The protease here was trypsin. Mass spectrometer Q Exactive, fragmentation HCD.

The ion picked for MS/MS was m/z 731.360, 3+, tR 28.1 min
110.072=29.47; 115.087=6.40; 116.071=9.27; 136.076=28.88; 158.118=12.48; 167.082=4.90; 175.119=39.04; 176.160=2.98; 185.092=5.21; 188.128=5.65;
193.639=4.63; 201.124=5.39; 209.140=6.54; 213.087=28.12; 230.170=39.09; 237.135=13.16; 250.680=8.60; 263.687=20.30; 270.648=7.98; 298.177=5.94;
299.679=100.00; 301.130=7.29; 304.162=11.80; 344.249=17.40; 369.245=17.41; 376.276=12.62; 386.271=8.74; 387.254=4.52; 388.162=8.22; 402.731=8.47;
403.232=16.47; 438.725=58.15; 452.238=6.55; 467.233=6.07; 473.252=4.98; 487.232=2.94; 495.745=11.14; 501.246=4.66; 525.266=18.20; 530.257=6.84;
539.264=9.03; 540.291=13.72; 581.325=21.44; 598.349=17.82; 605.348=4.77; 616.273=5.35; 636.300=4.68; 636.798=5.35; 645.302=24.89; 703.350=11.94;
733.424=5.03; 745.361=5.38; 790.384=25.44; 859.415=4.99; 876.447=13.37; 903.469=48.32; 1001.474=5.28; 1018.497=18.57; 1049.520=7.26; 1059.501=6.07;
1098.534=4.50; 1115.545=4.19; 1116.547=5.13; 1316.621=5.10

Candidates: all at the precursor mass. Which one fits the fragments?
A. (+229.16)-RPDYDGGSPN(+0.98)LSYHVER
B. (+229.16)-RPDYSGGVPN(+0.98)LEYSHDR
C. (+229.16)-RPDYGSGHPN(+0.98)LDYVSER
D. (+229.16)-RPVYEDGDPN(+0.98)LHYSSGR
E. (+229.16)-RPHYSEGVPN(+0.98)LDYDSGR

(+229.16)-RPDYDGGSPN(+0.98)LSYHVER, candidate A. Matched b and y ions per candidate: 23 for A, 5 for B, 6 for C, 3 for D and 3 for E.

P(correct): 0.99
Annotation:
110.072 imm. H
136.076 imm. Y
167.082 internal SP-H2O
175.119 y1
185.092 internal SP
193.639 b1^2+
201.124 internal LS
209.140 internal HV-CO
213.087 internal PD
230.170 intact tag
237.135 internal HV
270.648 y4^2+
299.679 b3^2+
301.130 internal YH
304.162 y2
386.271 b1
388.162 internal SYH
403.232 y3
438.725 b5^2+
452.238 y7^2+
467.233 b6^2+
487.232 b7-NH3^2+
495.745 b7^2+
501.246 internal LSYH
530.257 b8-H2O^2+
539.264 b8^2+
540.291 y4
581.325 b3-NH3
598.349 b3
636.300 b10-H2O^2+
636.798 b10-H2O^2+ iso1
645.302 b10^2+
703.350 y5
745.361 b12^2+
790.384 y6
859.415 b5-NH3
876.447 b5
903.469 y7
1001.474 y8-NH3
1018.497 y8
1059.501 b8-H2O
1115.545 y9
1116.547 y9 iso1
1316.621 y12